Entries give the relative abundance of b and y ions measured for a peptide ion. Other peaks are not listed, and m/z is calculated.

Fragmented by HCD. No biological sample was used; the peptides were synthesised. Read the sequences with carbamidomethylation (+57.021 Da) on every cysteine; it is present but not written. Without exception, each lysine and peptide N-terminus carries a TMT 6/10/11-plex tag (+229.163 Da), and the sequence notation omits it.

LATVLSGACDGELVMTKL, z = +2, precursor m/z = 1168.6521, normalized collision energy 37
343.25 Th / 629 [b1]
414.29 Th / 619 [b2]
489.36 Th / 270 [y2]
515.34 Th / 999 [b3]
590.41 Th / 380 [y3]
614.41 Th / 839 [b4]
721.45 Th / 470 [y4]
727.49 Th / 609 [b5]
814.52 Th / 200 [b6]
820.52 Th / 200 [y5]
871.55 Th / 100 [b7]
933.60 Th / 150 [y6]
942.58 Th / 150 [b8]
1062.64 Th / 40 [y7]
1119.66 Th / 280 [y8]
1217.64 Th / 100 [b10]
1234.69 Th / 50 [y9]
1394.72 Th / 50 [y10]
1403.70 Th / 70 [b12]
1516.79 Th / 30 [b13]
1522.78 Th / 60 [y12]
1609.81 Th / 70 [y13]

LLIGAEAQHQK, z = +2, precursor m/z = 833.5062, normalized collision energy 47
343.25 Th / 999 [b1]
376.28 Th / 260 [y1]
456.34 Th / 589 [b2]
485.27 Th / 20 [y6 2+]
504.33 Th / 220 [y2]
569.42 Th / 170 [b3]
626.44 Th / 200 [b4]
641.39 Th / 130 [y3]
697.48 Th / 140 [b5]
769.45 Th / 20 [y4]
826.52 Th / 140 [b6]
840.49 Th / 20 [y5]
897.56 Th / 50 [b7]
1025.62 Th / 30 [b8]
1097.59 Th / 10 [y8]

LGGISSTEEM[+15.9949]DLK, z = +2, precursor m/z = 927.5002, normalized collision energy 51
343.25 Th / 529 [b1]
376.28 Th / 380 [y1]
400.28 Th / 579 [b2]
457.30 Th / 999 [b3]
489.36 Th / 350 [y2]
570.38 Th / 270 [b4]
604.39 Th / 50 [y3]
657.41 Th / 180 [b5]
744.45 Th / 100 [b6]
845.49 Th / 50 [b7]
974.54 Th / 40 [b8]
1103.58 Th / 10 [b9]

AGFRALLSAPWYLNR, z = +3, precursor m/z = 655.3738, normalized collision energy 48
120.08 Th / 320 [imm. F]
175.12 Th / 999 [y1]
289.16 Th / 170 [y2]
301.21 Th / 260 [b1]
331.20 Th / 380 [b4 2+]
358.23 Th / 300 [b2]
366.72 Th / 90 [b5 2+]
402.25 Th / 180 [y3]
423.26 Th / 130 [b6 2+]
424.72 Th / 40 [y6 2+]
479.81 Th / 140 [b7 2+]
505.30 Th / 320 [b3]
523.32 Th / 490 [b8 2+]
558.84 Th / 519 [b9 2+]
565.31 Th / 270 [y4]
607.37 Th / 230 [b10 2+]
661.40 Th / 50 [b4]
732.44 Th / 10 [b5]
751.39 Th / 160 [y5]
845.52 Th / 30 [b6]
848.44 Th / 230 [y6]
919.48 Th / 70 [y7]
958.60 Th / 30 [b7]
1006.51 Th / 120 [y8]
1045.64 Th / 40 [b8]
1116.67 Th / 70 [b9]
1119.59 Th / 60 [y9]
1232.68 Th / 30 [y10]
1303.72 Th / 40 [y11]

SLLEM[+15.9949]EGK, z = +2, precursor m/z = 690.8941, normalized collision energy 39
317.20 Th / 999 [b1]
376.28 Th / 829 [y1]
430.29 Th / 769 [b2]
433.30 Th / 50 [y2]
543.37 Th / 420 [b3]
562.34 Th / 20 [y3]
672.41 Th / 350 [b4]
709.38 Th / 220 [y4]
838.42 Th / 140 [y5]
951.50 Th / 120 [y6]
1005.51 Th / 50 [b7]
1064.59 Th / 60 [y7]

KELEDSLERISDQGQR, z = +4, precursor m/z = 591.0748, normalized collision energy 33
175.12 Th / 692 [y1]
294.22 Th / 154 [b1 2+]
358.74 Th / 307 [b2 2+]
415.28 Th / 154 [b3 2+]
479.80 Th / 154 [b4 2+]
480.25 Th / 154 [y8 2+]
488.26 Th / 768 [y4]
520.30 Th / 154 [b9 3+]
537.32 Th / 615 [b5 2+]
580.83 Th / 384 [b6 2+]
625.35 Th / 999 [b12 3+]
637.37 Th / 154 [b7 2+]
644.83 Th / 384 [y11 2+]
668.03 Th / 77 [b13 3+]
687.04 Th / 77 [b14 3+]
690.32 Th / 230 [y6]
701.90 Th / 154 [b8 2+]
729.73 Th / 154 [b15 3+]
803.40 Th / 154 [y7]

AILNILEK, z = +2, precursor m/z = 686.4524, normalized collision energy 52
301.21 Th / 999 [b1]
376.28 Th / 150 [y1]
414.29 Th / 430 [b2]
505.32 Th / 60 [y2]
527.38 Th / 180 [b3]
618.40 Th / 40 [y3]
641.42 Th / 190 [b4]
754.50 Th / 20 [b5]